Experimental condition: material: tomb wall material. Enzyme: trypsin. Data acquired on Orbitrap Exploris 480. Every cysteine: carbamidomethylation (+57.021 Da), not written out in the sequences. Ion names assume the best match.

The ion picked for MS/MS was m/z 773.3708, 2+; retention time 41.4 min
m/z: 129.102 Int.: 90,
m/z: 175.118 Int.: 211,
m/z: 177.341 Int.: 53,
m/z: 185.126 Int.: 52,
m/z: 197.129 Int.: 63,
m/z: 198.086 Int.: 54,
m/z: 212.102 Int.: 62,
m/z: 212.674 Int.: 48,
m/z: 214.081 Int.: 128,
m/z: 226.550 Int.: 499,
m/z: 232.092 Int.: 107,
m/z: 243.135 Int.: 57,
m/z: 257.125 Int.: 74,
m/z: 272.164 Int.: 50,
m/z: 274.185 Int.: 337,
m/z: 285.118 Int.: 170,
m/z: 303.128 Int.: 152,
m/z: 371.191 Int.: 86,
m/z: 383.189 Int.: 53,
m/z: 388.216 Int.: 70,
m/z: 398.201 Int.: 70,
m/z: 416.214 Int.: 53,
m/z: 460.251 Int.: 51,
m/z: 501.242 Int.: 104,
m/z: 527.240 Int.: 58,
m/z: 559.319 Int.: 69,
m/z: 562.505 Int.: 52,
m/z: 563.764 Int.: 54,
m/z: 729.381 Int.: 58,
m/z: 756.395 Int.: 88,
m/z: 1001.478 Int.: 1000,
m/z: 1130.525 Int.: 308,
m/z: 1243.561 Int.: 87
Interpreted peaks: y9 = 1001.478; y2 = 274.185; y10 = 1130.525; y1 = 175.118; b4-H2O = 285.118; b4 = 303.128; b3-H2O = 214.081; b3 = 232.092; y9++ = 501.242; a5 = 388.216; b5-H2O = 398.201; y5 = 559.319; internal-PN = 212.102; b6-H2O = 527.240; internal-LE = 243.135; b5 = 416.214; internal-AL = 185.126; y4 = 460.251
Top hit: SGSALEPNCAVADVR
Probability correct: 0.99
Molecular formula: C62H104N20O24S; Calculated monoisotopic mass: 1544.7253 Da; Precursor mass error: +1.1 ppm; Explained intensity: 68%; Residues the ladder does not order: S1-S3, P7-A10, A12-D13